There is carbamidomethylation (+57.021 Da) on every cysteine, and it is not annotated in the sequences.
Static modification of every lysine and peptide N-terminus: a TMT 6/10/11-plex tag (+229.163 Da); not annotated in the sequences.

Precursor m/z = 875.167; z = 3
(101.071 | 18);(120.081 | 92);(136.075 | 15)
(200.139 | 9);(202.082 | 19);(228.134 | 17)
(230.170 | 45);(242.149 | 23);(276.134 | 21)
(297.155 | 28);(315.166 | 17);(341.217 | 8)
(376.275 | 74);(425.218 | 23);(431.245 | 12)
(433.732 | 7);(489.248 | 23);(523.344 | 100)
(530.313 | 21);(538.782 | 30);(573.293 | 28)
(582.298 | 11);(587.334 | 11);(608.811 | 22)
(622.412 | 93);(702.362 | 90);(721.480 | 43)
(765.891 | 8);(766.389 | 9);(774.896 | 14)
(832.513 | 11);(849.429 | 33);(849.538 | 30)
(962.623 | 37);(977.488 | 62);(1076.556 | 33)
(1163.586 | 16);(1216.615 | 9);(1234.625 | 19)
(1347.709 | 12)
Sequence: SNVGDFQVSALNSILQVVFK (99%)
PTMs: only the fixed ones
Monoisotopic mass: 2622.4787 Da
Intensity explained: 84%
Backbone bonds with an ion: 16 of 19
Organism: Oreochromis niloticus
Observed mass: 2622.479 Da
Peak labels:
- 376.275: y1 +K
- 523.344: y2 +F
- 622.412: y3 +V
- 721.480: y4 +V
- 849.538: y5 +Q
- 962.623: y6 +L
- 431.245: b2 +SN
- 530.313: b3 +V
- 587.334: b4 +G
- 702.362: b5 +D
- 849.429: b6 +F
- 977.488: b7 +Q
- 1076.556: b8 +V
- 1163.586: b9 +S
- 1234.625: b10 +A
- 1347.709: b11 +L
- 832.513: y5-NH3
- 1216.615: b10-H2O
- 200.139: int QV-CO
- 202.082: int NS
- 228.134: int QV
- 242.149: int LQ
- 276.134: int FQ
- 297.155: int QVS-H2O
- 315.166: int QVS
- 341.217: int LQV
- 101.071: Imm-Q
- 120.081: Imm-F
- 230.170: intact tag

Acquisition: Taxon: Oreochromis niloticus niloticus. Digest: trypsin. Run on Q Exactive, fragmented with HCD.